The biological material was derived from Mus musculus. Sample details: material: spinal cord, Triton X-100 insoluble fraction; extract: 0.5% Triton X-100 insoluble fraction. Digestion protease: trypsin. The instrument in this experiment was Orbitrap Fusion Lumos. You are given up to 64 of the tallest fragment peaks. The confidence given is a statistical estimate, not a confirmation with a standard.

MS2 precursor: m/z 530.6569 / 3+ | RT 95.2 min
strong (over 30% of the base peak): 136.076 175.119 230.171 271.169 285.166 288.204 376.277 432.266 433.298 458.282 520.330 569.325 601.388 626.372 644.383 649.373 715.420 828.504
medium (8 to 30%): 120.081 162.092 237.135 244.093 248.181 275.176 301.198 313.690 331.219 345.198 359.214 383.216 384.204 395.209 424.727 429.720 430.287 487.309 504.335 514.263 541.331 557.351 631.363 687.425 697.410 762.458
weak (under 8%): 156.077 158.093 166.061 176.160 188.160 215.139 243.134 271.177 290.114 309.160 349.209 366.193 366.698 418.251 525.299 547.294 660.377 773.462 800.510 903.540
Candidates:
  [+229.1629]-EVVSAIIESGK[+229.1629], probability 99%
Theoretical neutral mass: 1588.9442 Da | Precursor error: +3.0 ppm | Protein: LanC-like protein 2 (Lancl2, Q9JJK2) | Protein positions: 226-236 | Species: Mus musculus | Precursor neutral mass: 1588.949 Da
Peak labels:
376.277  y1
433.298  y2
520.330  y3
649.373  y4
762.458  y5
359.214  b1
458.282  b2
557.351  b3
644.383  b4
715.420  b5
828.504  b6
631.363  y4-H2O
626.372  b4-H2O
697.410  b5-H2O
331.219  a1
430.287  a2
687.425  a5
800.510  a6
215.139  IE-CO internal
243.134  IE internal
230.171  whole tag